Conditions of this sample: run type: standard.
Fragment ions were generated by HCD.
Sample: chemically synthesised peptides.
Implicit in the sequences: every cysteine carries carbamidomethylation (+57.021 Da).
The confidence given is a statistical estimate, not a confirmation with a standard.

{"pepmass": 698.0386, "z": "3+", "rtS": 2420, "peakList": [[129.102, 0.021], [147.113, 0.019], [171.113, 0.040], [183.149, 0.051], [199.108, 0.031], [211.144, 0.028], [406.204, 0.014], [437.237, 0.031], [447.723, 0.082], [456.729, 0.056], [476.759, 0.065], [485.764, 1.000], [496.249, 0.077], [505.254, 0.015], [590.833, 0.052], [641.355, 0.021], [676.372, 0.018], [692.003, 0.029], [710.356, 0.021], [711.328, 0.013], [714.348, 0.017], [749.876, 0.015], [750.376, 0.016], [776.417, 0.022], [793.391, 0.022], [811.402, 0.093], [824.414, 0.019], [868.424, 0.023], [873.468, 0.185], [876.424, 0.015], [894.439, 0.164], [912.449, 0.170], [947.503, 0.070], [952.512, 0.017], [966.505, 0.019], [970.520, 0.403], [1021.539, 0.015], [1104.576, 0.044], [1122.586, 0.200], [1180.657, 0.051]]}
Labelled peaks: y1-H2O = 129.10, y1 = 147.11, a2 = 171.11, int PL-CO = 183.15, b2 = 199.11, int PL = 211.14, y8++ = 437.24, y9-H2O++ = 476.76, y9++ = 485.76, y11++ = 590.83, y12++ = 641.36, int PPECLL = 710.36, int PECLLT = 714.35, y7 = 776.42, b7-H2O = 793.39, b7 = 811.40, y8 = 873.47, b8-H2O = 894.44, b8 = 912.45, y17++ = 947.50, y9-H2O = 952.51, y9 = 970.52, b10-H2O = 1104.58, b10 = 1122.59, y11 = 1180.66
Possible peptides:
1. TPPECLLTPLPPSADDKLK (90%)
Elemental formula: C93H154N22O30S | Mass error: +0.8 ppm | Intensity explained: 87% | Bond coverage: 7 of 18 | Residues whose order the peaks leave open: T1-P2, P3-L7, P9-L10, S13-L18